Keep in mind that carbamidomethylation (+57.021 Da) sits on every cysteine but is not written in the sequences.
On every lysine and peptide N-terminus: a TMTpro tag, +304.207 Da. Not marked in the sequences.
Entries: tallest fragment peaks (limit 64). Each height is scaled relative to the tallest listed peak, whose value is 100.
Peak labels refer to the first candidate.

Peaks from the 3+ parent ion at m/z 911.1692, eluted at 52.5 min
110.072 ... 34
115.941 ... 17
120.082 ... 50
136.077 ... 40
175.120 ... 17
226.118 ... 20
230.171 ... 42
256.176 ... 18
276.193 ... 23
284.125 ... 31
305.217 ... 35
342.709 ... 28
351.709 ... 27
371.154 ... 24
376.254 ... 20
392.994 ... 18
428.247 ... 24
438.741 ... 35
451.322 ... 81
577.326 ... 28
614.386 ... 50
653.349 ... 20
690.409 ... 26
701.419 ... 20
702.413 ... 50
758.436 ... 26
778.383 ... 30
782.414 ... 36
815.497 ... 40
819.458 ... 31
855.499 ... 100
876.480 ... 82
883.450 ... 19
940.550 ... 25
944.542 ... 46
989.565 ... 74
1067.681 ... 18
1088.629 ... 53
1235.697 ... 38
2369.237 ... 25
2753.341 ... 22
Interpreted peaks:
120.082 imm. F
136.077 imm. Y
226.118 APG internal
284.125 PGE internal
305.217 tag ion
376.254 b1
428.247 y5++
451.322 y1
577.326 b3
614.386 y2
690.409 b4
701.419 y3
758.436 y4
819.458 b5
855.499 y5
876.480 b6
989.565 b7
1088.629 b8
1235.697 b9
Match: ASNLEGLVFPGESSLAPGSYK
Conf.: 99%
Precursor error: +4.8 ppm | Share of listed intensity explained: 58% | Protein match: RING finger protein unkempt homolog (Unk, Q8BL48) | Residues: 393-413 | Organism: Mus musculus | Precursor neutral mass: 2730.486 Da | Residues the ladder does not order: S2-N3, P10-A16

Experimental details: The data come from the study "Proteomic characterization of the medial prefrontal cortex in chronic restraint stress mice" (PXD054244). Sample: Mus musculus. Sample details: material: medial prefrontal cortex. The sample was digested using trypsin. Mass spectrometer used: Orbitrap Fusion Lumos.